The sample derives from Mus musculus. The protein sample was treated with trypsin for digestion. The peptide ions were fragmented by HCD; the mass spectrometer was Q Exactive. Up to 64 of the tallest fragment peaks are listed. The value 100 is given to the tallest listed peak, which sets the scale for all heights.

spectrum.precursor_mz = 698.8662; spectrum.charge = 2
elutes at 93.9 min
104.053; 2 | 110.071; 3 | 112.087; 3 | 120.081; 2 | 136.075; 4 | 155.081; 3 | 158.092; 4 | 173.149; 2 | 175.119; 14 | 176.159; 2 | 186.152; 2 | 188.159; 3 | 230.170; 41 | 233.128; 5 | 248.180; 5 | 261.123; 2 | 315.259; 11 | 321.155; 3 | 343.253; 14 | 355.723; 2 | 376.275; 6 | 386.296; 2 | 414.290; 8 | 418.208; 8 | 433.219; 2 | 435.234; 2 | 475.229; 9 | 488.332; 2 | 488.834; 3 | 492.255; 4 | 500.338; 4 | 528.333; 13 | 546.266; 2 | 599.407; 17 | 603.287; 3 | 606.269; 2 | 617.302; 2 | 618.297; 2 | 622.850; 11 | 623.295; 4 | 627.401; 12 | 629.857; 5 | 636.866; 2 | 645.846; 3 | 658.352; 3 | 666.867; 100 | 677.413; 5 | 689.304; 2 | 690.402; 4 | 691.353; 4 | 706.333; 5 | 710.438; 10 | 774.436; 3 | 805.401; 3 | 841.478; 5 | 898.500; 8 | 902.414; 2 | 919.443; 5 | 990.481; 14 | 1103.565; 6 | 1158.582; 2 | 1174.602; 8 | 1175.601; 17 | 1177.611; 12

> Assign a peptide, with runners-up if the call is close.
[+229.1629]-LANVM[+15.9949]MGPYR
Posterior probability: 99%

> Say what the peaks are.
* 104.053 = immonium M
* 112.087 = immonium R-NH3
* 136.075 = immonium Y
* 158.092 = y1-NH3
* 175.119 = y1
* 230.170 = tag ion
* 315.259 = a1
* 321.155 = y2-NH3
* 343.253 = b1
* 386.296 = a2
* 414.290 = b2
* 418.208 = y3-NH3
* 435.234 = y3
* 475.229 = y4-NH3
* 492.255 = y4
* 500.338 = a3
* 528.333 = b3
* 599.407 = a4
* 606.269 = y5-NH3
* 623.295 = y5
* 627.401 = b4
* 666.867 = parent-CH4SO²⁺
* 706.333 = y6-CH4SO
* 710.438 = b5-CH4SO
* 774.436 = b5
* 805.401 = y7-CH4SO
* 841.478 = b6-CH4SO
* 898.500 = b7-CH4SO
* 919.443 = y8-CH4SO
* 990.481 = y9-CH4SO

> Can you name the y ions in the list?
y1, y3, y4 and y5.

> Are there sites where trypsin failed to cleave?
No site was missed.

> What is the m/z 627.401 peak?
For m/z 627.401, the assignment is b4: the first 4 residues (LANV), charge 1+.